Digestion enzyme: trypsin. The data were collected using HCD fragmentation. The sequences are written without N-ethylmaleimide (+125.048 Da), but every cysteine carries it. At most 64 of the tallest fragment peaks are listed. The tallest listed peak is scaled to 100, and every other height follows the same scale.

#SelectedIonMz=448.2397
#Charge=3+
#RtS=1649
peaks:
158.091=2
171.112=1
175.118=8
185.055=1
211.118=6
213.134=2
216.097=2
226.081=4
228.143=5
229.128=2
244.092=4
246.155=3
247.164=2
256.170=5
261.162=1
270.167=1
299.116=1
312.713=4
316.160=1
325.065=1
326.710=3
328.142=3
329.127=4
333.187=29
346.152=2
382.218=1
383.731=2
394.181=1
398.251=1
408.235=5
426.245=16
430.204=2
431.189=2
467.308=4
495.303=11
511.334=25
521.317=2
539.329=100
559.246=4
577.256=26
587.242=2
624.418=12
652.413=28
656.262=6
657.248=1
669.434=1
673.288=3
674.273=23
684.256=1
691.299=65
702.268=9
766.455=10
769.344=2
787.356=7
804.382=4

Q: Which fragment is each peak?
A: y1 = 175.12 | y2 = 246.16 | y3 = 333.19 | y5 = 577.26 | y6 = 691.30 | y6^2 = 346.15 | y7 = 804.38 | b2 = 228.14 | b4 = 426.25 | b5 = 539.33 | b5^2 = 270.17 | b6 = 652.41 | b6^2 = 326.71 | b7 = 766.46 | b7^2 = 383.73 | y1-NH3 = 158.09 | y2-NH3 = 229.13 | y3-NH3 = 316.16 | y4-H2O = 430.20 | y4-NH3 = 431.19 | y4-NH3^2 = 216.10 | y5-H2O = 559.25 | y6-H2O = 673.29 | y6-NH3 = 674.27 | y7-NH3 = 787.36 | y7-NH3^2 = 394.18 | b2-NH3 = 211.12 | b4-H2O = 408.24 | b5-H2O = 521.32 | b5-H2O^2 = 261.16 | a4 = 398.25 | a5 = 511.33 | a6 = 624.42 | int. NE-H2O = 226.08 | int. NE = 244.09

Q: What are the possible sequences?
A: ARPTLINEDSAR (0.99)

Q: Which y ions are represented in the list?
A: y1, y2, y3, y5, y6 and y7.

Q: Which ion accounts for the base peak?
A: The annotation at m/z 539.329 is b5, which stands for the first 5 residues (ARPTL), charge 1+.